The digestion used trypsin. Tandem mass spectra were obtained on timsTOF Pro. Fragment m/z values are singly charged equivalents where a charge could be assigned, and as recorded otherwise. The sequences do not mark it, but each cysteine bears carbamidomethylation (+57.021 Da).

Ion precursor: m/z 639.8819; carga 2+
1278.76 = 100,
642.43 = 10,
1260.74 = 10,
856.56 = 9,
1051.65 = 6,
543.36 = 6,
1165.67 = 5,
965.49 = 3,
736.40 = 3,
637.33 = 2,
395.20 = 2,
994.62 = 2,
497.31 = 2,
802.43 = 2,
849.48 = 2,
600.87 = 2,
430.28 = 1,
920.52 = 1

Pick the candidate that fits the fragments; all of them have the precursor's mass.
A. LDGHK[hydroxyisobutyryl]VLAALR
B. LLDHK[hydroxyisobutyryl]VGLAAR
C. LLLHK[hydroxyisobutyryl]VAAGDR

Option A. Matched b and y ions: 10 for A, 3 for B and 2 for C.

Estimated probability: 0.90
Identified fragments: y4 = 430.28 | y8^2 = 497.31 | y5 = 543.36 | b5 = 637.33 | y6 = 642.43 | b6 = 736.40 | b7 = 849.48 | y7 = 856.56 | b8 = 920.52 | y10 = 1165.67 | prec = 1278.76